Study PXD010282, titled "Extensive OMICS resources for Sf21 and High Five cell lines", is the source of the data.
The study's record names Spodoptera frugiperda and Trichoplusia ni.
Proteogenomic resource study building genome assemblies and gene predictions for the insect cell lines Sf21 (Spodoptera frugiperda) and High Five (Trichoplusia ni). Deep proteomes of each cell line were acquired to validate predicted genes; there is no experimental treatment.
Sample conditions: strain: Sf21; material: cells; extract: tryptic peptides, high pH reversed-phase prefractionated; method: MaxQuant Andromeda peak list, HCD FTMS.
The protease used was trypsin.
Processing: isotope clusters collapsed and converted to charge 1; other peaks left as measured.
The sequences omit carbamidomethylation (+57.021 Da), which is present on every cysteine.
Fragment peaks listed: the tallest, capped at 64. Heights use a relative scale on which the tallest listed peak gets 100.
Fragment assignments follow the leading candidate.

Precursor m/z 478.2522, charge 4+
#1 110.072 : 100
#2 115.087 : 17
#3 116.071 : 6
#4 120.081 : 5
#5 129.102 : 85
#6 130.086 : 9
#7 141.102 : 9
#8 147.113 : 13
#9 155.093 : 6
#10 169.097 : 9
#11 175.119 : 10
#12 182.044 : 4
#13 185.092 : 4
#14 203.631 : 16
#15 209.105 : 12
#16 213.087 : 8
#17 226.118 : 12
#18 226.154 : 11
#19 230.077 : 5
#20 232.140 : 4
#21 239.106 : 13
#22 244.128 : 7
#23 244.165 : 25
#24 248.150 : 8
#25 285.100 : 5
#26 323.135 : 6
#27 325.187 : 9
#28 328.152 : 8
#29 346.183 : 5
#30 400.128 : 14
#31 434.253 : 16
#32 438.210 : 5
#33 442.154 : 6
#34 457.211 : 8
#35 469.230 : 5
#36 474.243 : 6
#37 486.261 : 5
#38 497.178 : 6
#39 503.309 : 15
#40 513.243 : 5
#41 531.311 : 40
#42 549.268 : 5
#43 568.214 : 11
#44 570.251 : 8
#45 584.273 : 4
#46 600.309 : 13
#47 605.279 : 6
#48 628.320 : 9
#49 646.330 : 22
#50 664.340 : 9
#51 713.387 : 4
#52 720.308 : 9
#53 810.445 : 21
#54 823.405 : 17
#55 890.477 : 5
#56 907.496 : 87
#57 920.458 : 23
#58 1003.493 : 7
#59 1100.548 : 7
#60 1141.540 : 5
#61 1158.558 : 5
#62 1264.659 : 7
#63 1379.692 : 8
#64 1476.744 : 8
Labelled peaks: 147.113: y1, 244.165: y2, 486.261: y4, 600.309: y5, 713.387: y6, 810.445: y7, 907.496: y8, 1264.659: y11, 1379.692: y12, 1476.744: y13, 434.253: b4, 646.330: b6, 1003.493: b9, 1100.548: b10, 129.102: y1-H2O, 130.086: y1-NH3, 226.154: y2-H2O, 890.477: y8-NH3, 248.150: b2-H2O, 346.183: b3-NH3, 628.320: b6-H2O, 141.102: int PA-CO, 169.097: int PA, 185.092: int PN[+0.9840]-CO, 213.087: int PN[+0.9840], 226.118: int QP, 230.077: int N[+0.9840]N, 244.128: int DK, 325.187: int PLN, 442.154: int PN[+0.9840]ND, 570.251: int PN[+0.9840]NDK, 664.340: int PPLNNQ, 110.072: immonium H
Match: HKPAPN[+0.9840]NDKPPLNNQPK (prob. 0.98)
Modifications: deamidation on N6 | Formula: C83H132N26O26 | Precursor mass error: -0.5 ppm | Matched intensity: 65% | Bonds covered: 10 of 16 | Order taken from the database: H1-A4, N7-K9, N14-Q15